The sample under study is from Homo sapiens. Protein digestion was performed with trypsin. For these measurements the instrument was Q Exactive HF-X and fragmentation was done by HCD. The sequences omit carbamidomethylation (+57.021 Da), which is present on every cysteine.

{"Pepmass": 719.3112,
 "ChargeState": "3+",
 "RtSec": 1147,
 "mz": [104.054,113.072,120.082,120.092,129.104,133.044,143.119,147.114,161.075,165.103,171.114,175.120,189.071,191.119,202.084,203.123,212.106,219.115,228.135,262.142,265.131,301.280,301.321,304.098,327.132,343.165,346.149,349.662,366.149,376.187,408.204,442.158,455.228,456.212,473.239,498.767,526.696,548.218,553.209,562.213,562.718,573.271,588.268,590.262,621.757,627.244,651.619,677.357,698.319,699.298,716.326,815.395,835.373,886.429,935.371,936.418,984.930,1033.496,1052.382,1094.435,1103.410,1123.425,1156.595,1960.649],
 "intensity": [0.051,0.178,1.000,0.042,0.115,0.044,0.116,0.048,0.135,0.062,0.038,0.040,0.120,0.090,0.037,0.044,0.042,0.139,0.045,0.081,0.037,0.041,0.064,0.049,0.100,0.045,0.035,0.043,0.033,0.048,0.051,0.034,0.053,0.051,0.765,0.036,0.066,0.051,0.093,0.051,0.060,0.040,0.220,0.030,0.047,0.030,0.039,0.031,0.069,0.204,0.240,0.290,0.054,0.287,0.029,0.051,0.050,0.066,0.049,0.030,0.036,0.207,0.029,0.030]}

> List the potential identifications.
GMDSCKGDSGGAFAVQDPNDK
How sure: 0.99

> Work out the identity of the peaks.
- 120.08: imm. F
- 473.24: y4
- 815.40: y7
- 886.43: y8
- 716.33: y6
- 588.27: y5
- 1123.43: b12
- 699.30: y6-17
- 219.12: AF internal
- 161.08: a2
- 189.07: b2
- 143.12: AV-28 internal
- 129.10: y1-18
- 327.13: DPN internal
- 553.21: b12-18^2
- 191.12: AF-28 internal
- 262.14: y2
- 698.32: y6-18
- 526.70: b11^2
- 1033.50: y9
- 562.72: b12^2+i
- 455.23: y4-18
- 456.21: y4-17
- 104.05: imm. M
- 408.20: y7^2
- 562.21: b12^2
- 304.10: b3
- 1052.38: b11
- 147.11: y1
- 376.19: y3
- 343.17: VQD internal
- 228.14: VQ internal
- 133.04: imm. C(cam)
- 349.66: y6-18^2
- 212.11: PN internal
- 171.11: AV internal
- 202.08: SGG internal
- 442.16: DPND internal
- 627.24: b13-17^2

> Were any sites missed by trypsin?
1 altogether: after K6.

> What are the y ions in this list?
y1, y2, y3, y4, y5, y6, y7, y8 and y9.

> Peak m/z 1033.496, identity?
The ion at m/z 1033.496 is y9, corresponding to the last 9 residues (FAVQDPNDK), charge 1+.